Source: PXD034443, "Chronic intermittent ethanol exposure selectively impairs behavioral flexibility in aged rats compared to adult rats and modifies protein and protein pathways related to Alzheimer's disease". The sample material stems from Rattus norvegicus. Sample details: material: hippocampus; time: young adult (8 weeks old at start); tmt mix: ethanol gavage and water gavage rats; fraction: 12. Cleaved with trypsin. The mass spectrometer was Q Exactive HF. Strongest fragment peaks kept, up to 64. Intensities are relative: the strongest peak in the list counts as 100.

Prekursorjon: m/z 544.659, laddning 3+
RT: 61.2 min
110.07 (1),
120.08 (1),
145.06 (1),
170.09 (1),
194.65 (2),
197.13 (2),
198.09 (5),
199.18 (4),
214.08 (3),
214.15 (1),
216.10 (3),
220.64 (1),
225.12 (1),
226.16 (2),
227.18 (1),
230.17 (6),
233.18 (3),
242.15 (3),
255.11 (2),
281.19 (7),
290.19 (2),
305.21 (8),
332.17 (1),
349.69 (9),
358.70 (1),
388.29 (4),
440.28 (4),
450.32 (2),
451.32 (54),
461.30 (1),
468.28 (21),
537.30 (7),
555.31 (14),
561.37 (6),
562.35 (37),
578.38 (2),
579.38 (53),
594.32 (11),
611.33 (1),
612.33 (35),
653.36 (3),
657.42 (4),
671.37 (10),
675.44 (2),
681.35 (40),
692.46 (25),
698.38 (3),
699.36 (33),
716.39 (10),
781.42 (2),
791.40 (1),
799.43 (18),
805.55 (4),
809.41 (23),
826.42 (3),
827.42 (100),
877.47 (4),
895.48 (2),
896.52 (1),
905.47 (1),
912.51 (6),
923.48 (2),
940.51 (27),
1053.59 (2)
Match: [TMTpro]-YSGSQLLQK[TMTpro], probability 0.99
Mods: a TMTpro tag on the N-terminus and a TMTpro tag on K9
Formula: C61[13C]14H124N14[15N]4O21
Monoisotopic mass: 1630.9540 Da
Backbone bonds with an ion: 8 of 8
Organism: Rattus norvegicus
Residues the ladder does not order: none
Annotated peaks: 451.32 y1, 226.16 y1^2+, 579.38 y2, 290.19 y2^2+, 692.46 y3, 805.55 y4, 468.28 b1, 555.31 b2, 612.33 b3, 699.36 b4, 827.42 b5, 940.51 b6, 1053.59 b7, 561.37 y2-H2O, 562.35 y2-NH3, 675.44 y3-NH3, 537.30 b2-H2O, 594.32 b3-H2O, 681.35 b4-H2O, 809.41 b5-H2O, 923.48 b6-NH3, 440.28 a1, 671.37 a4, 799.43 a5, 912.51 a6, 145.06 int. SG, 198.09 int. SQ-H2O, 199.18 int. LL-CO, 214.15 int. QL-CO, 216.10 int. SQ, 227.18 int. LL, 242.15 int. QL, 305.21 whole tag